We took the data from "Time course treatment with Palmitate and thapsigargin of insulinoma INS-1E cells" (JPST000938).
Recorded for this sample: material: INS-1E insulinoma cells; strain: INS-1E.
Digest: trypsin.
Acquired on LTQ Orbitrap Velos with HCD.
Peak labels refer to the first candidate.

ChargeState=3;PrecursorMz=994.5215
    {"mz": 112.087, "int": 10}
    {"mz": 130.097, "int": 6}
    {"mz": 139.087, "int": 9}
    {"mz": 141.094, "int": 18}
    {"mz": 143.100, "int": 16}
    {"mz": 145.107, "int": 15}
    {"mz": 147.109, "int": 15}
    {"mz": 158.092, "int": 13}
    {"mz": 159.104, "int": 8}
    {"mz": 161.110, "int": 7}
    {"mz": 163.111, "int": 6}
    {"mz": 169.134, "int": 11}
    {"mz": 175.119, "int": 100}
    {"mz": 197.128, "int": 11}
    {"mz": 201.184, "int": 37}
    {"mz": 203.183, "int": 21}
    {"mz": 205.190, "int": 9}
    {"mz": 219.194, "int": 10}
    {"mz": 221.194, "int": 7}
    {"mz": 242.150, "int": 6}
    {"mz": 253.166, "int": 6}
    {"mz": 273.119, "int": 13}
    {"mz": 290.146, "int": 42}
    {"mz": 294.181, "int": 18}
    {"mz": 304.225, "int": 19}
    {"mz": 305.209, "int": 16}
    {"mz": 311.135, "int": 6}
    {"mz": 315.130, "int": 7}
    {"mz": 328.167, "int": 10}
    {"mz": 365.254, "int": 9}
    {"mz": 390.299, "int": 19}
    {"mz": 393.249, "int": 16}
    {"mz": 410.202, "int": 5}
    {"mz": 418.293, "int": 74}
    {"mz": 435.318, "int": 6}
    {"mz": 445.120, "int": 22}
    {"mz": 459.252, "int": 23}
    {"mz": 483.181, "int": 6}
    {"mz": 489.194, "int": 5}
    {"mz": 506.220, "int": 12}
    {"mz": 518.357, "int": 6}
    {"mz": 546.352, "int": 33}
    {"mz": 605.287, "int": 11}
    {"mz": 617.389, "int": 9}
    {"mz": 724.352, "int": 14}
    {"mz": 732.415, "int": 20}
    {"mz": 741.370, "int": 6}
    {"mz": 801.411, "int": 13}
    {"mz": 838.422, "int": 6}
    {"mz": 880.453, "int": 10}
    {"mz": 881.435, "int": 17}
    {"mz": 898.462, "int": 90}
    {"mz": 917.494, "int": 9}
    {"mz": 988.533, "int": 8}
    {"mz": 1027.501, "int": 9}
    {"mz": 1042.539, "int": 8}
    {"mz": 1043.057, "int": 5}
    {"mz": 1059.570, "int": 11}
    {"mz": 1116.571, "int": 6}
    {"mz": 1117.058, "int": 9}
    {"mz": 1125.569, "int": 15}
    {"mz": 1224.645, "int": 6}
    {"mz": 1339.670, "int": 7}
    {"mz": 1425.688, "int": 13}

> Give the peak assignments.
175.119: y1 | 898.462: y8 | 418.293: b1 | 290.146: y2 | 546.352: b2 | 732.415: b4 | 390.299: a1 | 294.181: internal PPV | 881.435: y8-17 | 305.209: whole tag | 393.249: internal PPVV | 1125.569: y21^2 | 158.092: y1-17 | 273.119: y2-17 | 801.411: y7 | 1425.688: y13 | 506.220: y4 | 169.134: internal PV-28 | 605.287: y5 | 197.128: internal PV | 1059.570: b8 | 112.087: Imm-R-17 | 880.453: y8-18 | 1117.058: y21-17^2 | 617.389: b3 | 917.494: b6 | 1027.501: y9 | 988.533: b7 | 1042.539: b17^2 | 315.130: internal QAD | 518.357: a2 | 242.150: internal AAV | 1116.571: y21-18^2 | 489.194: y4-17 | 1043.057: b17^2 13C

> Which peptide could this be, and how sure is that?
(+304.21)-LQADQGAAVLREPATEEPPVVSEDR (confidence 99%)

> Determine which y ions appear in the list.
y1, y2, y4, y5, y7, y8, y9, y13 and y21.

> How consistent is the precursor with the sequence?
The calculated m/z equals 994.5209; accordingly, the error equals +0.6 ppm.

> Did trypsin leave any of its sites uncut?
Missed sites: 1, after R11.